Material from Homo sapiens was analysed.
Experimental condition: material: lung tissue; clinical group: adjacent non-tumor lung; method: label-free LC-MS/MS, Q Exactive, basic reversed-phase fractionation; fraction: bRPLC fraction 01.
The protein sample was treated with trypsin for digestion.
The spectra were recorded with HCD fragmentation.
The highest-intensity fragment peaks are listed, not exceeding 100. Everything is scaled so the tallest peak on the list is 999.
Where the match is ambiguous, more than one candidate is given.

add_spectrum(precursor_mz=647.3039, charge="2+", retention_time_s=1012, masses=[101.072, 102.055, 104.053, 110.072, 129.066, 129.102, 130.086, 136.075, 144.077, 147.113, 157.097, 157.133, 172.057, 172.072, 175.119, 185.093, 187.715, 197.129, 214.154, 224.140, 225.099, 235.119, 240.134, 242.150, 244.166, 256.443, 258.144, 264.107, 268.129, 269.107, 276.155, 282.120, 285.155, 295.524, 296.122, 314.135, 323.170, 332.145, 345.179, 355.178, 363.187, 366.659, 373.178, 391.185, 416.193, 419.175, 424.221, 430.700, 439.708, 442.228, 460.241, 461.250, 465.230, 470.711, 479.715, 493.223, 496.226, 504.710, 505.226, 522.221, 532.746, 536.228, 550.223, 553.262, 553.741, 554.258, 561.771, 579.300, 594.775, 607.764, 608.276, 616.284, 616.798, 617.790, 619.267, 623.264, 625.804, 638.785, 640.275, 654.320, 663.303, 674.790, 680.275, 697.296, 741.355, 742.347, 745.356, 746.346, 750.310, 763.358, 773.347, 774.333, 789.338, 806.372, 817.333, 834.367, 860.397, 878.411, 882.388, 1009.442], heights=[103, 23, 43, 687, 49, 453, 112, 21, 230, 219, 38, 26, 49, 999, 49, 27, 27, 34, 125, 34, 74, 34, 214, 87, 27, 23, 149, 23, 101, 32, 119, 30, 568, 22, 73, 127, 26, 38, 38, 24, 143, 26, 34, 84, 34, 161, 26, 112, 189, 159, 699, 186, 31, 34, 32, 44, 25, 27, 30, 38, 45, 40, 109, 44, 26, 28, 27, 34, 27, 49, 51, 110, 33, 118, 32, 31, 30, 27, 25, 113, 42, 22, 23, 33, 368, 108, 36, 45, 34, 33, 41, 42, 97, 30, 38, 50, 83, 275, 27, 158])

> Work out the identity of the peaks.
147.113 -> y1 +K, 276.155 -> y2 +E, 363.187 -> y3 +S, 460.241 -> y4 +P, 654.320 -> y6 +GH, 741.355 -> y7 +S, 878.411 -> y8 +H, 439.708 -> y8++, 1009.442 -> y9 +M, 505.226 -> y9++, 561.771 -> y10++ +L, 172.072 -> b1 +(carb)-Q, 285.155 -> b2 +L, 416.193 -> b3 +M, 553.262 -> b4 +H, 834.367 -> b7 +SGH, 129.102 -> y1-H2O, 130.086 -> y1-NH3, 258.144 -> y2-H2O, 345.179 -> y3-H2O, 442.228 -> y4-H2O, 860.397 -> y8-H2O, 430.700 -> y8-H2O++, 496.226 -> y9-H2O++, 268.129 -> b2-NH3, 536.228 -> b4-NH3, 623.264 -> b5-NH3, 680.275 -> b6-NH3, 817.333 -> b7-NH3, 144.077 -> a1, 806.372 -> a7, 638.785 -> p-NH3++, 157.097 -> internal PS-CO, 185.093 -> internal PS, 225.099 -> internal HS, 235.119 -> internal HP, 264.107 -> internal HSG-H2O, 269.107 -> internal MH, 282.120 -> internal HSG, 296.122 -> internal PSE-H2O, 314.135 -> internal PSE, 419.175 -> internal HSGH, 101.072 -> imm(Q), 102.055 -> imm(E), 104.053 -> imm(M), 110.072 -> imm(H)

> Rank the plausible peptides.
(carb)-QLMHSGHPSEK, probability 99%

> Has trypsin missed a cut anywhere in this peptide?
Missed sites: 0.

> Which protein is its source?
Spectrin beta chain, non-erythrocytic 1 (SPTBN1, Q01082), residues 914 to 924.